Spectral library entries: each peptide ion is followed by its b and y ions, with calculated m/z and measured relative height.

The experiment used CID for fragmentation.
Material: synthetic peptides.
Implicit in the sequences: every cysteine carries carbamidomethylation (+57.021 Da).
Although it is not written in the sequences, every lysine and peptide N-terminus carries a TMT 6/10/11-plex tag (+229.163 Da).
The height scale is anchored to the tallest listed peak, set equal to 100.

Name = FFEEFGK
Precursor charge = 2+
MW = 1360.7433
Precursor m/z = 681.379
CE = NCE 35
No.,mass/charge,INTENSITY,assignment
1,653.350,100,b3
2,985.519,98,y6
3,580.366,90,y3
4,782.392,79,b4
5,709.408,73,y4
6,986.482,68,b6
7,377.239,59,b1
8,433.297,52,y2
9,838.451,52,y5
10,524.307,34,b2
11,929.461,31,b5
12,376.276,17,y1

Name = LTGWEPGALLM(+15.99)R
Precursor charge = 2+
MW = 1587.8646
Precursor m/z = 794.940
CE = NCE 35
No.,mass/charge,INTENSITY,assignment
1,816.445,100,b5
2,773.434,56,y7
3,687.403,23,b4
4,343.254,19,b1
5,1246.625,18,y11
6,444.302,12,b2
7,1154.641,12,b9
8,1041.557,11,b8
9,501.323,10,b3
10,1145.577,10,y10
11,1267.725,8,b10
12,902.476,7,y8
13,970.520,4,b7
14,1088.556,4,y9
15,1414.760,4,b11
16,548.323,2,y4
17,913.498,2,b6
18,435.238,1,y3
19,619.360,1,y5

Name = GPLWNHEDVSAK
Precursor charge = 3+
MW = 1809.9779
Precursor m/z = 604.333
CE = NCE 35
No.,mass/charge,INTENSITY,assignment
1,534.345,100,y3
2,532.280,95,b7(2+)
3,639.327,73,b9(2+)
4,748.440,66,y5
5,797.451,44,b5
6,589.793,38,b8(2+)
7,633.413,38,y4
8,447.313,33,y2
9,683.408,32,b4
10,376.276,25,y1
11,877.483,25,y6
12,467.758,21,b6(2+)
13,497.328,12,b3
14,682.843,9,b10(2+)
15,507.775,8,y7(2+)
16,718.362,6,b11(2+)
17,934.510,4,b6
18,564.796,3,y8(2+)
19,1014.542,2,y7
20,224.160,1,y2(2+)
21,287.192,1,b1
22,657.836,1,y9(2+)
23,762.904,1,y11(2+)

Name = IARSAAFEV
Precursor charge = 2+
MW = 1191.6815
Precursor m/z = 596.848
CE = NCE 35
No.,mass/charge,INTENSITY,assignment
1,538.309,100,b8(2+)
2,473.787,16,b7(2+)
3,850.442,9,y8
4,946.567,6,b7
5,343.254,5,b1
6,400.253,5,b6(2+)
7,799.499,5,b6
8,465.234,3,y4
9,570.393,3,b3
10,1075.610,3,b8
11,414.291,2,b2
12,728.462,2,b5
13,779.405,2,y7
14,364.734,1,b5(2+)
15,394.197,1,y3
16,425.725,1,y8(2+)

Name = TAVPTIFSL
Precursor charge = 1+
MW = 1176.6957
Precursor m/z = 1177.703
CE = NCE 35
No.,mass/charge,INTENSITY,assignment
1,501.323,100,b3
2,959.576,54,b7
3,812.508,53,b6
4,1046.608,33,b8
5,402.255,29,b2
6,699.424,23,b5
7,677.387,18,y6
8,776.455,4,y7
9,331.218,2,b1
10,598.376,2,b4
11,847.492,1,y8

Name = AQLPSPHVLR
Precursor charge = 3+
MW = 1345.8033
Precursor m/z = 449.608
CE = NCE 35
No.,mass/charge,INTENSITY,assignment
1,542.350,100,b3
2,311.195,79,y5(2+)
3,621.383,62,y5
4,429.266,60,b2
5,726.435,33,b5
6,387.271,27,y3
7,403.238,25,y7(2+)
8,708.415,25,y6
9,524.330,24,y4
10,805.468,22,y7
11,480.777,17,b7(2+)
12,262.669,15,y4(2+)
13,288.203,9,y2
14,530.311,9,b8(2+)
15,301.207,7,b1
16,586.853,7,b9(2+)
17,175.119,6,y1
18,354.711,4,y6(2+)
19,459.780,2,y8(2+)
20,523.809,1,y9(2+)

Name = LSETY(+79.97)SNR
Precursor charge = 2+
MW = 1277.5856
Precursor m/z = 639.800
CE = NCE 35
No.,mass/charge,INTENSITY,assignment
1,936.346,100,y7
2,559.329,79,b3
3,1104.481,73,b7
4,343.254,67,b1
5,720.271,65,y5
6,903.406,39,b5
7,376.194,32,y3
8,660.377,30,b4
9,430.286,29,b2
10,990.438,19,b6
11,619.224,18,y4
12,289.162,6,y2
13,849.314,4,y6
14,468.677,3,y7(2+)
15,310.115,1,y4(2+)

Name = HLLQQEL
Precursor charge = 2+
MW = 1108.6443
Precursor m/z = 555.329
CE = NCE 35
No.,mass/charge,INTENSITY,assignment
1,489.782,100,b6(2+)
2,425.261,25,b5(2+)
3,721.456,24,b4
4,593.397,21,b3
5,849.514,10,b5
6,480.313,8,b2
7,361.232,6,b4(2+)
8,367.229,3,b1
9,389.203,3,y3
10,517.262,3,y4
11,630.346,2,y5
12,261.145,1,y2

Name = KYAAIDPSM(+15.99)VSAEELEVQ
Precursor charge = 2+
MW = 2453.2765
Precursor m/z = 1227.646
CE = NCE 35
No.,mass/charge,INTENSITY,assignment
1,1120.677,100,b6
2,1105.077,65,b16(2+)
3,1154.611,44,b17(2+)
4,984.013,26,b14(2+)
5,1040.555,19,b15(2+)
6,1005.650,15,b5
7,1334.614,15,y12
8,919.492,12,b13(2+)
9,892.566,7,b4
10,775.936,5,b10(2+)
11,821.529,4,b3
12,854.971,4,b12(2+)
13,1550.865,4,b10
14,587.428,3,b1
15,750.491,3,b2
16,819.452,3,b11(2+)
17,1304.761,3,b8
18,1451.797,3,b9
19,726.402,2,b9(2+)
20,1637.897,2,b11
21,1708.934,2,b12
22,904.426,1,y8
23,1837.977,1,b13